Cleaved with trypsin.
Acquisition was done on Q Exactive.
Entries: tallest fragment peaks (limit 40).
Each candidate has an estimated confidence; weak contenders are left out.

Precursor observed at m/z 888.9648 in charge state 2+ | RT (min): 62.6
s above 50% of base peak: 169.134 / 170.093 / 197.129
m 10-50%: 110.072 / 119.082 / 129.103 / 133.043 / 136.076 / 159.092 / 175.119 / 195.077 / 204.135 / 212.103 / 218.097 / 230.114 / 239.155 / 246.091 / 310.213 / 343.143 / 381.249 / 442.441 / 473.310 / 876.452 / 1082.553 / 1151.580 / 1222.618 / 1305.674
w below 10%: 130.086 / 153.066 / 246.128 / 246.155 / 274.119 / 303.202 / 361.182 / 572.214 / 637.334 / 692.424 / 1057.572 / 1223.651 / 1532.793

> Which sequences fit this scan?
NMPVIAFQGTNMGLVGK, 99%

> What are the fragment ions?
y1-18 = 129.103, y1-17 = 130.086, y2 = 204.135, a2 = 218.097, b2 = 246.091, y3 = 303.202, PVI internal = 310.213, b3 = 343.143, PVIA internal = 381.249, y5 = 473.310, y9 = 876.452, y11 = 1151.580, y12 = 1222.618

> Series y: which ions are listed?
y2, y3, y5, y9, y11 and y12.

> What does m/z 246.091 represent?
m/z 246.091 = b2; the first 2 residues (NM), charge 1+.

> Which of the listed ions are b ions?
b2 and b3.

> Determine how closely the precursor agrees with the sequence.
+4.9 ppm, based on a calculated m/z of 888.9604.